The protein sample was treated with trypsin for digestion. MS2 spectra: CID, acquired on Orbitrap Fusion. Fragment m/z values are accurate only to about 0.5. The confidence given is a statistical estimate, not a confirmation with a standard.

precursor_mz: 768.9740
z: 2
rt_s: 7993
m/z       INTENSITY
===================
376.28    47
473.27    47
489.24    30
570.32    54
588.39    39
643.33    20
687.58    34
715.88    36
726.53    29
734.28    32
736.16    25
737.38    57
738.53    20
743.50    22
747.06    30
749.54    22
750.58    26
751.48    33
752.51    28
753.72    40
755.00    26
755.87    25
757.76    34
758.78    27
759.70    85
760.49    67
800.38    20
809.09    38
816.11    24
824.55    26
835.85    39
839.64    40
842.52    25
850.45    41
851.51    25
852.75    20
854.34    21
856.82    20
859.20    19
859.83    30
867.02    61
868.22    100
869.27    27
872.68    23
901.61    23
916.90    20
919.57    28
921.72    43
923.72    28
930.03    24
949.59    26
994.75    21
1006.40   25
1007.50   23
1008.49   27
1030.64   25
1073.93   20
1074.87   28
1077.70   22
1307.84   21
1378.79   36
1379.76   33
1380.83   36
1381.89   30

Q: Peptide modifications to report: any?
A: Affirmative: a TMT 6/10/11-plex tag on the N-terminus and a TMT 6/10/11-plex tag on K9.

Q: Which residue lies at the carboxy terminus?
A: K, lysine.

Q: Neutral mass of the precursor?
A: In daltons, 1535.933, from (m/z − 1.00728) × 2.

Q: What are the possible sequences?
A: (+229.16)-TEQVITFLK(+229.16)
Assignment confidence: 0.99
Alternatives: none close

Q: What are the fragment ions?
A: y1 376.28, y2 489.24, b3-H2O 570.32, b3 588.39, b4 687.58, y4 737.38, y4 iso1 738.53, parent-H2O++ 759.70, b5 800.38, y5 850.45, y5 iso1 851.51, b6 901.61, y6 949.59, b7-H2O 1030.64, y7 1077.70

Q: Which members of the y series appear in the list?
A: y1, y2, y4, y5, y6 and y7.

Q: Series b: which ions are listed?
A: b3, b4, b5 and b6.

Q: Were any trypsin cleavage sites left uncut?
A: Zero missed sites.

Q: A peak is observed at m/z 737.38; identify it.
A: The ion y4 gives the peak at m/z 737.38; it corresponds to the last 4 residues (TFLK), charge 1+.